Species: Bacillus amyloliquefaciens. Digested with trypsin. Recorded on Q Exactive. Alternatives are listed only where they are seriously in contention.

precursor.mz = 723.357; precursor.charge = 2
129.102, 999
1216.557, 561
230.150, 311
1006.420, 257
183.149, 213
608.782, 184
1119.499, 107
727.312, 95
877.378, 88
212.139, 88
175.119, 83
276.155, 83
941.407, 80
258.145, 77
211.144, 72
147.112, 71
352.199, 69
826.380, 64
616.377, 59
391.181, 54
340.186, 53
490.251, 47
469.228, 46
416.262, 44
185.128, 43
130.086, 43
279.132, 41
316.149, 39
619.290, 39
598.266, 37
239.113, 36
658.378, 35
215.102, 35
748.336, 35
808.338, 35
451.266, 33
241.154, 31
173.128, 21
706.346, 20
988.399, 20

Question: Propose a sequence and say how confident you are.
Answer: TKPIEEEEVDEK
Estimated confidence: confident

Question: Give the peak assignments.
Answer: 147.112 [y_1], 276.155 [y_2], 391.181 [y_3], 490.251 [y_4], 619.290 [y_5], 748.336 [y_6], 877.378 [y_7], 1006.420 [y_8], 1119.499 [y_9], 1216.557 [y_10], 608.782 [y_10²⁺], 230.150 [b_2], 129.102 [y_1-H2O], 130.086 [y_1-NH3], 258.145 [y_2-H2O], 212.139 [b_2-H2O], 183.149 [int. PI-CO], 211.144 [int. PI], 215.102 [int. VD], 340.186 [int. PIE], 469.228 [int. PIEE], 727.312 [int. PIEEEE]